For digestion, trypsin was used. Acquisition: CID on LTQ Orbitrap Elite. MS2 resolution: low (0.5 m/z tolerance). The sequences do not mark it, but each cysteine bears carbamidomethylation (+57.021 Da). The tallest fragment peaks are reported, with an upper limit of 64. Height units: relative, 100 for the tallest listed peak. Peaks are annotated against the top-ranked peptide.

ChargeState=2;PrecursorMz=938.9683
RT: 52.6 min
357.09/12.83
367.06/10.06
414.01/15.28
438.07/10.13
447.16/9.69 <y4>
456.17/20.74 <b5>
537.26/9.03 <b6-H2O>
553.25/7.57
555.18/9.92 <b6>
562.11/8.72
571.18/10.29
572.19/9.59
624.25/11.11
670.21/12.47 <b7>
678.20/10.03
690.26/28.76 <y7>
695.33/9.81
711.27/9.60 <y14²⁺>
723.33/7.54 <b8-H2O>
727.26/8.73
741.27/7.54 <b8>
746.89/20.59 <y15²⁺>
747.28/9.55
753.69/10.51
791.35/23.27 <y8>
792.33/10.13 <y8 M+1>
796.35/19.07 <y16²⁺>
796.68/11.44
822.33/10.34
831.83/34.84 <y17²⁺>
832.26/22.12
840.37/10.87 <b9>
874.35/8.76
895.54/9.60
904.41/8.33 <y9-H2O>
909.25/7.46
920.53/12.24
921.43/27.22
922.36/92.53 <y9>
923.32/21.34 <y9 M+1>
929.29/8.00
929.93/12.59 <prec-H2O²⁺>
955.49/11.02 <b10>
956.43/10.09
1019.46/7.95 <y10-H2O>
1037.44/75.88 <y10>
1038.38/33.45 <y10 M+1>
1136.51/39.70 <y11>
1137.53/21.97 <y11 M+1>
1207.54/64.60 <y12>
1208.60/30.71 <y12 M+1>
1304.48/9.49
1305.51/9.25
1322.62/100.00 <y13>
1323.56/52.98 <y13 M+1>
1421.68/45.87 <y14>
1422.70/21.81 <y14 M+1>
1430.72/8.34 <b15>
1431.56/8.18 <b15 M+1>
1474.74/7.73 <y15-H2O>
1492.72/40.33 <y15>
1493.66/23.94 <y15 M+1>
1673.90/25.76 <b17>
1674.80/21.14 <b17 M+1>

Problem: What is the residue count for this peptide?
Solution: The peptide has 19 residues.

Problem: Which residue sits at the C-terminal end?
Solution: Lysine, written K.

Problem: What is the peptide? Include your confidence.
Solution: LTAVAVDAVDMTGADKDGK
Confidence: 0.99

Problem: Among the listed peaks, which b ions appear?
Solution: b5, b6, b7, b8, b9, b10, b15 and b17.